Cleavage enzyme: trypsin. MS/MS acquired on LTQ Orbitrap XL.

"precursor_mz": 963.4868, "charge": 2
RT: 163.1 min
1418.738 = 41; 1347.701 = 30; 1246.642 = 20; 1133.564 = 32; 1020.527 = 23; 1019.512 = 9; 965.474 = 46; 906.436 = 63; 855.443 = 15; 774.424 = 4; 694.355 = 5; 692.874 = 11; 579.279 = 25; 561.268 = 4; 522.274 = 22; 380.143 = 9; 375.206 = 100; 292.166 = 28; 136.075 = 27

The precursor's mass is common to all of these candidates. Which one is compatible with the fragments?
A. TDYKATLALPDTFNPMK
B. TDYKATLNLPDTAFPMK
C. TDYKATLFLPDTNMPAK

TDYKATLNLPDTAFPMK, candidate B. Matching the b and y ions to the spectrum gives 8 for A, 13 for B and 7 for C.

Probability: 99%
Peak assignments: Y immonium (136.075), internal YK (292.166), y3 (375.206), b3 (380.143), y4 (522.274), b5-H2O (561.268), b5 (579.279), y6 (694.355), y15++ (855.443), y8 (906.436), y9 (1019.512), b9 (1020.527), y10 (1133.564), y11 (1246.642), y12 (1347.701), y13 (1418.738)